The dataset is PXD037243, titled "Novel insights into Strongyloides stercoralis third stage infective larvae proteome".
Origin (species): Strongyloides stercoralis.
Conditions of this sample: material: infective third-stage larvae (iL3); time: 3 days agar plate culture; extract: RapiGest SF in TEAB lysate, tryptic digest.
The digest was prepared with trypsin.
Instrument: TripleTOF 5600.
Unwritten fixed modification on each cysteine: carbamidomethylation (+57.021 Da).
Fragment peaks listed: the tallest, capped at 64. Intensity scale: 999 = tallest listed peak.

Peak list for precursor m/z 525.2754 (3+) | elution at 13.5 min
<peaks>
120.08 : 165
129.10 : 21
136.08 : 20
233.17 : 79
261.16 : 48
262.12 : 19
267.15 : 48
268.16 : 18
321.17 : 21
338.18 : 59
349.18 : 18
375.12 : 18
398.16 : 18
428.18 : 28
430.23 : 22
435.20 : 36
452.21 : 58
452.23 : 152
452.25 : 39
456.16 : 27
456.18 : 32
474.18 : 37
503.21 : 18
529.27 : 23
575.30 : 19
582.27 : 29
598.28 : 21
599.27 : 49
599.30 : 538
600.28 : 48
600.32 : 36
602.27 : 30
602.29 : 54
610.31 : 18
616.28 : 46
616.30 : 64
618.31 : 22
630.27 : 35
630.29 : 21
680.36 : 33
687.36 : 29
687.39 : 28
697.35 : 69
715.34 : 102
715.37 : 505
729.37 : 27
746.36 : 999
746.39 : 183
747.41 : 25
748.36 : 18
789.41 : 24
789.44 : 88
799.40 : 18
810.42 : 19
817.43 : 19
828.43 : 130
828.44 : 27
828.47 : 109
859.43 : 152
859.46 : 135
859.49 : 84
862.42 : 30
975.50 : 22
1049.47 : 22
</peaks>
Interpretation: IKDGDSVIFFNYR [99%]
Modifications: none | Elemental formula: C73H108N18O21 | Explained intensity: 60% | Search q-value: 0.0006 | Order not shown by the fragments: I1-D5, Y12-R13
Explained peaks:
Imm-F: 120.08
Imm-Y: 136.08
internal FN: 262.12
y2+: 338.18
b7-H2O++: 349.18
y6++: 430.23
y3-NH3+: 435.20
y3+: 452.23
b5+: 529.27
y4-NH3+: 582.27
b6-H2O+: 598.28
b6-NH3+: 599.27
y4+: 599.30
b11-NH3++: 610.31
b6+: 616.28
b7-H2O+: 697.35
b7+: 715.37
y5+: 746.36
b8+: 828.44
y6+: 859.46
b9+: 975.50